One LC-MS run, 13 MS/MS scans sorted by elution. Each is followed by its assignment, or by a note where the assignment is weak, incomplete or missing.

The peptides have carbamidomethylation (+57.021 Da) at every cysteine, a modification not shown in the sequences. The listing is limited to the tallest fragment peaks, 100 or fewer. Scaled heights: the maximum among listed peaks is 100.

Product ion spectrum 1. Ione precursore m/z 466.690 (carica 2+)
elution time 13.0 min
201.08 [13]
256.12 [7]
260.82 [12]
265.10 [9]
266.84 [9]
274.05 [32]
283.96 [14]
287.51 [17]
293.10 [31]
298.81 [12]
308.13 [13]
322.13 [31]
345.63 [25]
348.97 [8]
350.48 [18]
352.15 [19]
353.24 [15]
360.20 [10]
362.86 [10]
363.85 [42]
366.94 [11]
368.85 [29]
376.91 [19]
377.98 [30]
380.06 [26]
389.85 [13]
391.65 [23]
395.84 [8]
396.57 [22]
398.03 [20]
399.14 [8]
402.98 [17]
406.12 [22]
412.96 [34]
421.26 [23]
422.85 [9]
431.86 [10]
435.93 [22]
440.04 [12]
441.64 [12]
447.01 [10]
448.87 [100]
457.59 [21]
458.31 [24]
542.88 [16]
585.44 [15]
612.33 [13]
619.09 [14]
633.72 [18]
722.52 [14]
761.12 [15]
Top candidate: no confident match
Observed mass: 931.365 Da

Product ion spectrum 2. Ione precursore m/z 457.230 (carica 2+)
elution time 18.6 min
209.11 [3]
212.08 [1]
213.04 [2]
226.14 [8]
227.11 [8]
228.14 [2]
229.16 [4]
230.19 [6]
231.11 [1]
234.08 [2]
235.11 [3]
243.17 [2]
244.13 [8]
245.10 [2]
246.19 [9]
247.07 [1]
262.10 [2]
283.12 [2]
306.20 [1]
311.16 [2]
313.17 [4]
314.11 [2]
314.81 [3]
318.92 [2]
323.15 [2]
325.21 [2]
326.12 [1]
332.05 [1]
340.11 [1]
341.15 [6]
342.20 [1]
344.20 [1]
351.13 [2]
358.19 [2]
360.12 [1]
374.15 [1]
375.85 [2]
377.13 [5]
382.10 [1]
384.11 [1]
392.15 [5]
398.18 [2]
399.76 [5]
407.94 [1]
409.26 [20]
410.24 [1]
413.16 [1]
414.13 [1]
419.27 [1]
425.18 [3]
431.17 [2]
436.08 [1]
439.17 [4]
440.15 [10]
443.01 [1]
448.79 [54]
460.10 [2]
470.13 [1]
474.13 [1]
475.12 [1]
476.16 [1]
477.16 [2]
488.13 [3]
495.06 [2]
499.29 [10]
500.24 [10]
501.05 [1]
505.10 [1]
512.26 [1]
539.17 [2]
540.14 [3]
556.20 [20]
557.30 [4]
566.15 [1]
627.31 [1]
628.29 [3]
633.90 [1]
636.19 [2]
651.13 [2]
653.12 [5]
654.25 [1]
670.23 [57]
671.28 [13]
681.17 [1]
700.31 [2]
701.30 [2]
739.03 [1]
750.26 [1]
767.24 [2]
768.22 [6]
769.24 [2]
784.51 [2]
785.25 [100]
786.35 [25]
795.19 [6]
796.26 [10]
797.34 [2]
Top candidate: KDNFYAR - 0.95
Explained intensity: 54%
Observed mass: 912.445 Da
Residues the ladder does not order: A6-R7
What each peak is:
  226.14 b2-H2O
  229.16 y2-NH3
  244.13 b2
  246.19 y2
  341.15 b3-NH3
  392.15 y3-NH3
  409.26 y3
  410.24 y3 13C
  488.13 b4-NH3
  556.20 y4
  557.30 y4 13C
  670.23 y5
  671.28 y5 13C
  767.24 y6-H2O
  768.22 y6-NH3
  769.24 y6-NH3 13C
  785.25 y6
  786.35 y6 13C

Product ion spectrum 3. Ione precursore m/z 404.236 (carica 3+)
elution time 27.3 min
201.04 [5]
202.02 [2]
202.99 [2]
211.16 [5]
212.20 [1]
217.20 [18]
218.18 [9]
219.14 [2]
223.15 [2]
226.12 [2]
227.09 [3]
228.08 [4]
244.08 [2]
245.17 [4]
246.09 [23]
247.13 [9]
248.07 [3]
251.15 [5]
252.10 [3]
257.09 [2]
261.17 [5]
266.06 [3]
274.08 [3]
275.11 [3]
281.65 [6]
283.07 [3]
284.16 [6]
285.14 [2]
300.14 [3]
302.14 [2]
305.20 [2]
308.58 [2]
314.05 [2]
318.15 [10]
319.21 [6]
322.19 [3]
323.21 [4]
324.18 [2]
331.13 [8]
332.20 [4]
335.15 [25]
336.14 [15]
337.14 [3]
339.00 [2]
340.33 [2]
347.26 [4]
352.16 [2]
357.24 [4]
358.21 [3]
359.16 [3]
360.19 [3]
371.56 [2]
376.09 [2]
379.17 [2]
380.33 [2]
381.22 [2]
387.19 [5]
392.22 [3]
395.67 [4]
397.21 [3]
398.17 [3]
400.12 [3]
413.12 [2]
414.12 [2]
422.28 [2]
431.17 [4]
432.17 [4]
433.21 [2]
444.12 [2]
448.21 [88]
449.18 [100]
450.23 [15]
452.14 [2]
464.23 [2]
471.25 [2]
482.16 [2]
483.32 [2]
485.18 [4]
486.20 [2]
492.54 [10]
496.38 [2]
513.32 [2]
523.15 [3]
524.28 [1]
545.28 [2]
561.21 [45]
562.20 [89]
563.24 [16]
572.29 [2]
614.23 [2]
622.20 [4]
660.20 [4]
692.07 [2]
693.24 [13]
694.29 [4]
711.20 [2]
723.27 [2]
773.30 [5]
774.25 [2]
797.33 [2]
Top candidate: VKPILHFDNK - 0.80
Observed mass: 1209.686 Da
What each peak is:
  228.08 b2
  261.17 y2
  492.54 y8 2+
  523.15 y4
  524.28 y4 13C
  773.30 y6
  774.25 y6 13C

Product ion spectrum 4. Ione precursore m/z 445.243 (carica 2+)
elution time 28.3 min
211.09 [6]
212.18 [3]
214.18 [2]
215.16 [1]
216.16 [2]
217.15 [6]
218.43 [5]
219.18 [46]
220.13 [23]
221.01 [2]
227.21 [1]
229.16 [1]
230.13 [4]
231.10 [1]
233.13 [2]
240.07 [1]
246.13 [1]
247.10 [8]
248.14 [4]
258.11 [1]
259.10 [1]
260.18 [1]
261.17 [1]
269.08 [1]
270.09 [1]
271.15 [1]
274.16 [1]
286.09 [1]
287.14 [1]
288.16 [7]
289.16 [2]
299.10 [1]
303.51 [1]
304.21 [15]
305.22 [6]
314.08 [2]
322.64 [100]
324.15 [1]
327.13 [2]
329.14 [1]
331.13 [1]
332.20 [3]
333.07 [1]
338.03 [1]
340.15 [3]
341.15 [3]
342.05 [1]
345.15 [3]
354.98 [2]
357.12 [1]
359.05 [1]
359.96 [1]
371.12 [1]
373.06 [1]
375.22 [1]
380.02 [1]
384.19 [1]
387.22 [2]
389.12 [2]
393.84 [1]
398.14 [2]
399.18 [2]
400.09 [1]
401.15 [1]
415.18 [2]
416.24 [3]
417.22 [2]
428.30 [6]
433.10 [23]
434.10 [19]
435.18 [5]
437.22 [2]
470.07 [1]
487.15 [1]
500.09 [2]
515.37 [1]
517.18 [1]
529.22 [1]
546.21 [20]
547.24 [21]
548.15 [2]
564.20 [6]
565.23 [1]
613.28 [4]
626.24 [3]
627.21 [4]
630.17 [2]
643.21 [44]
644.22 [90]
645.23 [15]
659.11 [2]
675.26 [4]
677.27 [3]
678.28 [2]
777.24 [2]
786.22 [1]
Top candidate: FVPIEER - 0.65
Observed mass: 888.471 Da
What each peak is:
  219.18 a2
  247.10 b2
  304.21 y2
  322.64 y5 2+
  415.18 y3-H2O
  433.10 y3
  546.21 y4
  626.24 y5-NH3
  643.21 y5

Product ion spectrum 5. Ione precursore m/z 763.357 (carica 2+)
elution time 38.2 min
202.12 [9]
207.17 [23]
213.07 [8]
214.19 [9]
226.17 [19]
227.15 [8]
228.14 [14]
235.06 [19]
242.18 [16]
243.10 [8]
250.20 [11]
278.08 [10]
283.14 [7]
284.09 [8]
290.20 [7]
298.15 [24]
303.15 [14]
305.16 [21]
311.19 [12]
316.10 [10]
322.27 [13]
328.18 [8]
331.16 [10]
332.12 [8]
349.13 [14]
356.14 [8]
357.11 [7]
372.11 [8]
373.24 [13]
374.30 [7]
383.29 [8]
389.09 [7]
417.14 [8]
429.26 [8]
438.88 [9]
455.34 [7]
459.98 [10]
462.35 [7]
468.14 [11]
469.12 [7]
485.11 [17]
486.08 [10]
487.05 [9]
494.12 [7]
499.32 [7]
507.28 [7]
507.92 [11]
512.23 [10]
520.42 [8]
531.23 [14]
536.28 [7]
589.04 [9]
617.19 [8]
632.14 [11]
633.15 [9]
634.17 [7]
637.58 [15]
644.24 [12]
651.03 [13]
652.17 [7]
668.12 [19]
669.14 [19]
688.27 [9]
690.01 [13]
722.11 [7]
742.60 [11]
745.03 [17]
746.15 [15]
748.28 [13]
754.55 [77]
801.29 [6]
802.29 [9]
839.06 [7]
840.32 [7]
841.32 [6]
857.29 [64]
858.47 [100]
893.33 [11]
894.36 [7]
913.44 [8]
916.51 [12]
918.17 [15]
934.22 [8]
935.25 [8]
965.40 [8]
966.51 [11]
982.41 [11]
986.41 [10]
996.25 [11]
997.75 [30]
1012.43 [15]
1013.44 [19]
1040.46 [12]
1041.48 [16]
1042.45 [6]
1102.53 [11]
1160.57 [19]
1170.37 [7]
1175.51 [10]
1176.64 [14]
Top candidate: no peptide assigned
Observed mass: 1524.699 Da

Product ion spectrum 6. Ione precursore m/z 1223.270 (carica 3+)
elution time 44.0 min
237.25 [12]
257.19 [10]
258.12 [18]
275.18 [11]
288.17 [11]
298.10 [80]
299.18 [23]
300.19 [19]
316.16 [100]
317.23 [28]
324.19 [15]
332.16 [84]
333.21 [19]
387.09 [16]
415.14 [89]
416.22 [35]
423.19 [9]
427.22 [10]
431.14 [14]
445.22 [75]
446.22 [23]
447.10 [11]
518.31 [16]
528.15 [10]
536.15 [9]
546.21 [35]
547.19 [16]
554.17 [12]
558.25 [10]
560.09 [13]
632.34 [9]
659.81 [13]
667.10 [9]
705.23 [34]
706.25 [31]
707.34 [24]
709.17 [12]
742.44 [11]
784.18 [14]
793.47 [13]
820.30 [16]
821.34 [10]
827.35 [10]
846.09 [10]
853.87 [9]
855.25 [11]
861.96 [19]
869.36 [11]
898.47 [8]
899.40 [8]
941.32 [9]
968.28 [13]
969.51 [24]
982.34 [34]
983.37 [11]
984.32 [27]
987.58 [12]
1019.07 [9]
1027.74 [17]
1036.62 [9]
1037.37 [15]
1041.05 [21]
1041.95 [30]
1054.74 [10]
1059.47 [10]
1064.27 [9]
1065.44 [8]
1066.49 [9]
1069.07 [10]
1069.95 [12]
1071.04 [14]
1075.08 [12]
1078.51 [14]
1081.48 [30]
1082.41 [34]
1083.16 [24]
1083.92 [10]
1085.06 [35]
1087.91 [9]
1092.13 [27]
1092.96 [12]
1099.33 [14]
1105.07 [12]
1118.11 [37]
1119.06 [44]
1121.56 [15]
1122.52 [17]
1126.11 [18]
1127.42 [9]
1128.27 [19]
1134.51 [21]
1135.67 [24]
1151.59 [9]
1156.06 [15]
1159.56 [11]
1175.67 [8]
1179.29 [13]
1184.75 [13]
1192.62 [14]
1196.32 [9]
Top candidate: none found
Observed mass: 3666.788 Da

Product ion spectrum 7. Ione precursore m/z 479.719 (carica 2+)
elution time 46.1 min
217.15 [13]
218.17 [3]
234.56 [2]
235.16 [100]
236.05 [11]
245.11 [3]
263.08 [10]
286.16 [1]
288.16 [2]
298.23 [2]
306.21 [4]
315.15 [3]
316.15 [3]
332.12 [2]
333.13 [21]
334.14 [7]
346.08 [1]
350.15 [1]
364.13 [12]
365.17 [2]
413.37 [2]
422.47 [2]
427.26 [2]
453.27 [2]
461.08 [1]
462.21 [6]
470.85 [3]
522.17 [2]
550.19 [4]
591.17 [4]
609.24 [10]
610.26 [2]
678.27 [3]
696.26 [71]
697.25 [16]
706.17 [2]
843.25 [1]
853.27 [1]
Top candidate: DFSEFWK - 0.80
Observed mass: 957.423 Da
What each peak is:
  235.16 a2
  245.11 b2-H2O
  263.08 b2
  315.15 y2-H2O
  316.15 y2-NH3
  333.13 y2
  462.21 y3-H2O
  470.85 prec-H2O 2+
  591.17 y4-H2O
  609.24 y4
  610.26 y4 13C
  678.27 y5-H2O
  696.26 y5
  697.25 y5 13C

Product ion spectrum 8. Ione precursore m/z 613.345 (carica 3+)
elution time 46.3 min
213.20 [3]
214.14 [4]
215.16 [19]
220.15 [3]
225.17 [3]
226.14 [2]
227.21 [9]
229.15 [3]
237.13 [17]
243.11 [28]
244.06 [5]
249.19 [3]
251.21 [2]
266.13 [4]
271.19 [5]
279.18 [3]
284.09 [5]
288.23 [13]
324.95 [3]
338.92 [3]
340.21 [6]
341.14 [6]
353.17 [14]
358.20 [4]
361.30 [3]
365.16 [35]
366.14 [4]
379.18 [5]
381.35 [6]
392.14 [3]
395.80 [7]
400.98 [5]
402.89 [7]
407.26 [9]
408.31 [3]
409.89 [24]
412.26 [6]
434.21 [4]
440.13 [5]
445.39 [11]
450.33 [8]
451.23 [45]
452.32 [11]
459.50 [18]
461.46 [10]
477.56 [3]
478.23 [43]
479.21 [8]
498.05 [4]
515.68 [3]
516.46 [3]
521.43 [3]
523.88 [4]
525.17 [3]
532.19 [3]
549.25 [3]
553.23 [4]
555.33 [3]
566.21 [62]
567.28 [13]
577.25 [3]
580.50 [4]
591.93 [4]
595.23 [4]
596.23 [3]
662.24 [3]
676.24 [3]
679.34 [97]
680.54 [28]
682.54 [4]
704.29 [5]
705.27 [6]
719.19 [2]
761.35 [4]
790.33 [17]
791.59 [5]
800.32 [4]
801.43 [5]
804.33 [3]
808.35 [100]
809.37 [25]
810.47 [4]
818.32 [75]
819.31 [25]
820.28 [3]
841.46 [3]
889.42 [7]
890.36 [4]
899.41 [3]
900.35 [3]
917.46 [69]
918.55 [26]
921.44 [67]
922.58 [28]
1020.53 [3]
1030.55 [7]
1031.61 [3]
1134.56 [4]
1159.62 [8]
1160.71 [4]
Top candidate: unknown
Observed mass: 1837.013 Da

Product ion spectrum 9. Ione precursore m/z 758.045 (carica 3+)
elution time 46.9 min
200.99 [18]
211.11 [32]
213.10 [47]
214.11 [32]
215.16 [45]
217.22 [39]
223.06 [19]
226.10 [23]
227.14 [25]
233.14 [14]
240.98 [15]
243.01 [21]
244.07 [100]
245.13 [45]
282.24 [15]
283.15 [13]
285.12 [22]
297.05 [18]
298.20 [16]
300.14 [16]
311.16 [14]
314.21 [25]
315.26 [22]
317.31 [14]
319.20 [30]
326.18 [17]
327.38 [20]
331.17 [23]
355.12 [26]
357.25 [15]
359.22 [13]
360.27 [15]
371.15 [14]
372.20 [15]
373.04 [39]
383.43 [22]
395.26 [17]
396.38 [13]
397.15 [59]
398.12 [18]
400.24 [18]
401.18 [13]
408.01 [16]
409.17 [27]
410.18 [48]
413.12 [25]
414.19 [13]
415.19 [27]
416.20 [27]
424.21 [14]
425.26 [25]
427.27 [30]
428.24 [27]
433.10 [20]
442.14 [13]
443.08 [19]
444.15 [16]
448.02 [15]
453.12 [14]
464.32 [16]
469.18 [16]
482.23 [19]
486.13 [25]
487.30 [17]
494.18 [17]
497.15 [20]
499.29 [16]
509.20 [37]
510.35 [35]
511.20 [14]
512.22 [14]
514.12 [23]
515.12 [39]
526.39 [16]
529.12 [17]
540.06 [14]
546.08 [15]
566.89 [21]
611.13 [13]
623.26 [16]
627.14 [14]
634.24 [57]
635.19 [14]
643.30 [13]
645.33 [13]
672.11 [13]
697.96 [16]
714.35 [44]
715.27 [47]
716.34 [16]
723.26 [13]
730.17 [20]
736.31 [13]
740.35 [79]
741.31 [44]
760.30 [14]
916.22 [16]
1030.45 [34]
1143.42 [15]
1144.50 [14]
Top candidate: not identified
Observed mass: 2271.113 Da

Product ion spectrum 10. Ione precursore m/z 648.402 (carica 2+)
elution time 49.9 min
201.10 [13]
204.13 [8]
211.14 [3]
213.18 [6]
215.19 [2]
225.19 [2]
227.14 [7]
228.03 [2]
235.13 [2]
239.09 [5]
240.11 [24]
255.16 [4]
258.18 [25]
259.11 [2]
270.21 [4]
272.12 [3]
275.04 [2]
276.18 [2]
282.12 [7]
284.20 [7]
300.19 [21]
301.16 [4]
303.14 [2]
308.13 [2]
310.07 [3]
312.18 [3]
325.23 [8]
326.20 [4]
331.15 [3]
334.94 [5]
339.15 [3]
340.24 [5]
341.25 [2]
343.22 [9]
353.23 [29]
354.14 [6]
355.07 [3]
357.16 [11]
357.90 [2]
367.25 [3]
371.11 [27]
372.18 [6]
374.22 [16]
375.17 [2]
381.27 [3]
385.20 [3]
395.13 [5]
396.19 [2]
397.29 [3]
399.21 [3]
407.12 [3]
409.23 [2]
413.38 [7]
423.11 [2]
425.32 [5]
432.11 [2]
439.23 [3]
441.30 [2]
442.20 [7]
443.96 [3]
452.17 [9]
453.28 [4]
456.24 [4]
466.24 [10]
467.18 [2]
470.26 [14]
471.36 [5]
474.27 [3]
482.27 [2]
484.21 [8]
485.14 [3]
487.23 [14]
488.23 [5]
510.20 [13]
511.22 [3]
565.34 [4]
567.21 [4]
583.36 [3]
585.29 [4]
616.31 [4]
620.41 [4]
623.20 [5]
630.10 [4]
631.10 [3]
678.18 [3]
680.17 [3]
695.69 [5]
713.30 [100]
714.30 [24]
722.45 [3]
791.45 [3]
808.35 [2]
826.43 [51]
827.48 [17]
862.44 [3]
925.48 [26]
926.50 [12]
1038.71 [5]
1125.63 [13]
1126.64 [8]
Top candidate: LARQNPKLISR - 0.45
Observed mass: 1294.789 Da
What each peak is:
  357.16 y3-H2O or y6 2+
  441.30 a4
  452.17 b4-NH3
  453.28 b4-NH3 13C
  470.26 y4-H2O
  565.34 b5-H2O
  583.36 b5
  713.30 y6
  714.30 y6 13C
  791.45 b7-NH3
  808.35 b7

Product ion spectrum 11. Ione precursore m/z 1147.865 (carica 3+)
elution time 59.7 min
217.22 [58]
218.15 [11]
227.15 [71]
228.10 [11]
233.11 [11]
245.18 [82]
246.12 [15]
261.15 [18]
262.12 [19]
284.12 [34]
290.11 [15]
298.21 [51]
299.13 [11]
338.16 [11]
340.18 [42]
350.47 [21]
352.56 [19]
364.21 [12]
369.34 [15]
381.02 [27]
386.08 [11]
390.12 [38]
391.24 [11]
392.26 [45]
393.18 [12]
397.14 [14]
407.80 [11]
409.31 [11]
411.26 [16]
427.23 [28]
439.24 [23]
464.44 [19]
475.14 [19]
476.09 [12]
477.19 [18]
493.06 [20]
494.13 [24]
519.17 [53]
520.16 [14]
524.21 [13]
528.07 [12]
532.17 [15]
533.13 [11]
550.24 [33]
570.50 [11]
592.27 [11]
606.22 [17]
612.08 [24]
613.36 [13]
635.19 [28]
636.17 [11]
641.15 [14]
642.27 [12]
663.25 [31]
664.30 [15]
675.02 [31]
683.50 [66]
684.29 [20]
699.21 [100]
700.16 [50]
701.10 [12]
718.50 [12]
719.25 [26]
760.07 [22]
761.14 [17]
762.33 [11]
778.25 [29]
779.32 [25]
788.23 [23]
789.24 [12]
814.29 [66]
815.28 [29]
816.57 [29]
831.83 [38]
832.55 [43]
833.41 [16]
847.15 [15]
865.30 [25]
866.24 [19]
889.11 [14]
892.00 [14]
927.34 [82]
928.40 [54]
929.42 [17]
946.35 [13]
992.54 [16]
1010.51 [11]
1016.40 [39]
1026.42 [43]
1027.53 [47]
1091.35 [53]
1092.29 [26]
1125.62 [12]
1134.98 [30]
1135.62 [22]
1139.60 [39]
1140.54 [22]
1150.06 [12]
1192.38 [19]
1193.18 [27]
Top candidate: no reliable match
Observed mass: 3440.573 Da

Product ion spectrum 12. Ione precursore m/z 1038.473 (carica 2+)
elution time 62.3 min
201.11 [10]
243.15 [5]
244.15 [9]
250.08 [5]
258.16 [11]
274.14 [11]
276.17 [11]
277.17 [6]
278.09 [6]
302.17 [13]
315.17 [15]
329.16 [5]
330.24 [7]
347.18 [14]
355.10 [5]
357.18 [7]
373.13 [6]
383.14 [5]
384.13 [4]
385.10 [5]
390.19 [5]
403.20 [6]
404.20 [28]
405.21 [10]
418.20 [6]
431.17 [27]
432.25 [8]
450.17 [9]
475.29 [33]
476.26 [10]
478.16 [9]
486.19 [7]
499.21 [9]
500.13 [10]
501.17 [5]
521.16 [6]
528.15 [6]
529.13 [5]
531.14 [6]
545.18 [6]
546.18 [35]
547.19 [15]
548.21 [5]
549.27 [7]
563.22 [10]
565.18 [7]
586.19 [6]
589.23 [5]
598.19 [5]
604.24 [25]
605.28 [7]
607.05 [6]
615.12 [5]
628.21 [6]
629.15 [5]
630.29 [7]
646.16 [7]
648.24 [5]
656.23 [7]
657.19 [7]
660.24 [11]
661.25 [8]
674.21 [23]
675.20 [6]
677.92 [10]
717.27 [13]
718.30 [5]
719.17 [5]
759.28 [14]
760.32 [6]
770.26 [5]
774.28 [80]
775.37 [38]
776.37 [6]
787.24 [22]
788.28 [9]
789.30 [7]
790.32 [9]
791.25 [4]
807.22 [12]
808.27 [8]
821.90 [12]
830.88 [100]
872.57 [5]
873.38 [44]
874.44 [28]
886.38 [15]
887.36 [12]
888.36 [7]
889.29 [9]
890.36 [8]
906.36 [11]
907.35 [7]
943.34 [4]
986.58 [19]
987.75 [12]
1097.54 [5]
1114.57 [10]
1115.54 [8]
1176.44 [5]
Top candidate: no peptide assigned
Observed mass: 2074.931 Da

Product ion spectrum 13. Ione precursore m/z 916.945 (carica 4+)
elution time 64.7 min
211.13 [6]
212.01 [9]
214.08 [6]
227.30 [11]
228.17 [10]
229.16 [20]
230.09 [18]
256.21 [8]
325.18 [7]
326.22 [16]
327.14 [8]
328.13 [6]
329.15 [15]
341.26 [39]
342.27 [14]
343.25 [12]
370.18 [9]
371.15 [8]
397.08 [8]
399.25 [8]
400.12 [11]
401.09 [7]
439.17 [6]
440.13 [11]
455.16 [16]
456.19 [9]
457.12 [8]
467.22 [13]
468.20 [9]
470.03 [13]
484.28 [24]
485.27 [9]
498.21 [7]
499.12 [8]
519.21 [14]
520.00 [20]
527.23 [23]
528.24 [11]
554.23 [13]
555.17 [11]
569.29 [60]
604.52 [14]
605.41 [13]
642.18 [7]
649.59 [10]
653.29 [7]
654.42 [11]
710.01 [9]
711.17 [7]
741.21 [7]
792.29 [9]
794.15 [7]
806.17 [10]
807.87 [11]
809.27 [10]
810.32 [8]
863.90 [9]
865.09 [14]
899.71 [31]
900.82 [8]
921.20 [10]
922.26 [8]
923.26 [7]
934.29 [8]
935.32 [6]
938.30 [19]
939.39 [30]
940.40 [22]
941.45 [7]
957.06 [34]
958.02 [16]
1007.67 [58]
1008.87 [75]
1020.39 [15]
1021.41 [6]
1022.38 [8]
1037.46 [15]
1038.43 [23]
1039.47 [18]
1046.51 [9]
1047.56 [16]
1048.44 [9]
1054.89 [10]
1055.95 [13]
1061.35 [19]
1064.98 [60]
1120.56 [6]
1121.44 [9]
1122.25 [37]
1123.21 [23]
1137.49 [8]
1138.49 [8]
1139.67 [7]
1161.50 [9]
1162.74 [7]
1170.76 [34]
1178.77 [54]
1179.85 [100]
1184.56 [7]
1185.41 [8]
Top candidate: unknown
Observed mass: 3663.751 Da

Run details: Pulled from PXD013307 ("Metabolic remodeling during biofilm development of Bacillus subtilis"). Taxon: Bacillus subtilis subsp. subtilis NCIB 3610 = ATCC 6051 = DSM 10. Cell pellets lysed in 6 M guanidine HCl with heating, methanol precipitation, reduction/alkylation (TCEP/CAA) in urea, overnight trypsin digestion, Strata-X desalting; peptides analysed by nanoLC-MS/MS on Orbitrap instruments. Experimental condition: strain: NCIB 3610; material: pellicle biofilm cells; time: 28 h. Digestion enzyme: trypsin. Fragmentation type: HCD. Fragment m/z values are accurate only to about 0.5.